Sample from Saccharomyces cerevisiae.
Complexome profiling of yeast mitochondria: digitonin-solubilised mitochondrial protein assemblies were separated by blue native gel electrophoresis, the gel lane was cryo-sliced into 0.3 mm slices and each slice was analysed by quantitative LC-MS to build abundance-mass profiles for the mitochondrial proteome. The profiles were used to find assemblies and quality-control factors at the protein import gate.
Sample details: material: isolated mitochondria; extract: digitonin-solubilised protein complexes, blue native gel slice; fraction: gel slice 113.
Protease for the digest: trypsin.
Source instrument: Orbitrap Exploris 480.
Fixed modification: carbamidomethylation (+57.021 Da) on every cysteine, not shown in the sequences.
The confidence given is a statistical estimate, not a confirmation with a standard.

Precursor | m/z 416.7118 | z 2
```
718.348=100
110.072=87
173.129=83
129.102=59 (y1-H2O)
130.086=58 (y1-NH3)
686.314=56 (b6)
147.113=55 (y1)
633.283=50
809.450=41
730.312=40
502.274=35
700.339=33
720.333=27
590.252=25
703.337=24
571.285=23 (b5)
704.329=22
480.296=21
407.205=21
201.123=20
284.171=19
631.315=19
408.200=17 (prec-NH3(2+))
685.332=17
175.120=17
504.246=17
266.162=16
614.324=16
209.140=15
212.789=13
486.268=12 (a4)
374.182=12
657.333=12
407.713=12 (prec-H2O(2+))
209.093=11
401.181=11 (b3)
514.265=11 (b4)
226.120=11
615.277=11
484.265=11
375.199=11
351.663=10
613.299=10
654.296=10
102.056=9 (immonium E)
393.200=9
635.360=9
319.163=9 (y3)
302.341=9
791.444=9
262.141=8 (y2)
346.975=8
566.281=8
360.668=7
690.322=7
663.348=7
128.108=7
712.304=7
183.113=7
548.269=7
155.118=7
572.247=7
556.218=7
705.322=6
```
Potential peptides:
1. [+27.9949]-RESLGDK, toss-up
2. RES[+27.9949]LGDK, long shot